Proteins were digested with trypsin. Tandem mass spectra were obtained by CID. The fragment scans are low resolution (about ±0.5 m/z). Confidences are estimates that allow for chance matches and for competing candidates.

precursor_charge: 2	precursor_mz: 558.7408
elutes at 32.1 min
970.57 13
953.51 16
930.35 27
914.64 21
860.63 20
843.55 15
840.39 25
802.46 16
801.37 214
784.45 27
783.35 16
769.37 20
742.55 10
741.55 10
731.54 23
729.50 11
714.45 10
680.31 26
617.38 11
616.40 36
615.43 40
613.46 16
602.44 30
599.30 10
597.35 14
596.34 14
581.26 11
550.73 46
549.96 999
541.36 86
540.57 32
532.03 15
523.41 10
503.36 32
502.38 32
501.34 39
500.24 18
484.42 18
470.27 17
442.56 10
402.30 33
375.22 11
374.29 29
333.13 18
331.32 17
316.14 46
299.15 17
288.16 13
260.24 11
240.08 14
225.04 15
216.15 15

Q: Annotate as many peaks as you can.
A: 549.96 [precursor-H2O 2+]; 801.37 [y6]; 930.35 [y7]; 802.46 [y6 iso1]

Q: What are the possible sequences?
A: WESEDHWK (high, 98%)

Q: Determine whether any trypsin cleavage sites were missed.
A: There are none.

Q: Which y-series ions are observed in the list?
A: y6 and y7.

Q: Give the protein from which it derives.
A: Heme-degrading monooxygenase HmoA (hmoA, O31534), residues 57 to 64.